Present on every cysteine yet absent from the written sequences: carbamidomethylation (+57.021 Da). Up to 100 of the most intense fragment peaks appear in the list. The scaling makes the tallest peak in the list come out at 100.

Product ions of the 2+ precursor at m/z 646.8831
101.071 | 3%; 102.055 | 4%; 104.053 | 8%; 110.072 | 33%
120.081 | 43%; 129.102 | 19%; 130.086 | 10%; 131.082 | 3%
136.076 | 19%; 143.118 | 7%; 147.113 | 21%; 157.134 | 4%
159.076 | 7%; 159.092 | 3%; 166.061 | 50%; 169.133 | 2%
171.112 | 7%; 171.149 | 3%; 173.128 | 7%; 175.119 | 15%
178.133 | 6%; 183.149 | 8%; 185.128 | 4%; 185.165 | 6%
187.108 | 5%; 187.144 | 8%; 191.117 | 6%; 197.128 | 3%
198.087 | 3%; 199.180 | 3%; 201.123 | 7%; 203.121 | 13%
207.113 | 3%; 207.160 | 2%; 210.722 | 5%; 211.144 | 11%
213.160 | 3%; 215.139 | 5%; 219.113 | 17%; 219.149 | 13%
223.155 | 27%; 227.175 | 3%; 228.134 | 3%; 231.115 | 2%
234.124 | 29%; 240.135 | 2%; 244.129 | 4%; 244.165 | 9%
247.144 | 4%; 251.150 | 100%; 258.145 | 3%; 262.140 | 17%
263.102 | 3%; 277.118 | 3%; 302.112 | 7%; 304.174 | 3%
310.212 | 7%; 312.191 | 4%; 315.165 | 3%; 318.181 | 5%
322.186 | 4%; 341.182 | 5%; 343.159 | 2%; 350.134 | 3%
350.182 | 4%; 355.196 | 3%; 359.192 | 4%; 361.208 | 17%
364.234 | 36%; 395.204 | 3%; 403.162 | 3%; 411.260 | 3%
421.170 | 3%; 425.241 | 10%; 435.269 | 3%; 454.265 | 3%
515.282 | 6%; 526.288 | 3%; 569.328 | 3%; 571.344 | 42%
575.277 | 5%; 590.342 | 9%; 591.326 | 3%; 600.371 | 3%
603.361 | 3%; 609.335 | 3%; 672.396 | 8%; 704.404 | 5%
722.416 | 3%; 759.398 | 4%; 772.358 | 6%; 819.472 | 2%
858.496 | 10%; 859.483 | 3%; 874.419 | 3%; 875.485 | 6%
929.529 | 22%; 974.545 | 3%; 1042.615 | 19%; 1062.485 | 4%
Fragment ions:
147.113,y1 +K
262.140,y2 +D
361.208,y3 +V
571.344,y5 +PI
672.396,y6 +T
858.496,y8 +SV
929.529,y9 +A
1042.615,y10 +L
590.342,y11++ +H
251.150,b2 +IH
364.234,b3 +L
435.269,b4 +A
722.416,b7 +SVT
819.472,b8 +P
129.102,y1-H2O
130.086,y1-NH3
244.129,y2-H2O
603.361,b6-H2O
704.404,b7-H2O
223.155,a2
131.082,internal AS-CO
157.134,internal LA-CO
159.076,internal AS
173.128,internal VT-CO
183.149,internal PI-CO
185.128,internal LA
185.165,internal IV-CO
187.108,internal SV
201.123,internal VT
211.144,internal PI
213.160,internal IV
240.135,internal ASV-H2O
258.145,internal ASV
310.212,internal PIV
312.191,internal TPI
322.186,internal HLA
359.192,internal ASVT
411.260,internal VTPI
425.241,internal PIVD
110.072,H immonium
Match: IHLASVTPIVDK
Match confidence: secure, 99%
Alternatives: none close
Elemental formula: C59H101N15O17
Precursor mass error: +1.3 ppm
Share of listed intensity explained: 56%
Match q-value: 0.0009
Measured neutral mass: 1291.752 Da
Peptide ends: one end was not made by the enzyme
Residues whose order the peaks leave open: S5-V6

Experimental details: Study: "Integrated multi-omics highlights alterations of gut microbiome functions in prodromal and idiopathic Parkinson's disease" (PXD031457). The sample: organism: human gut metagenome; material: feces. The peptides result from digestion with trypsin. The experiment used Q Exactive HF as its mass spectrometer.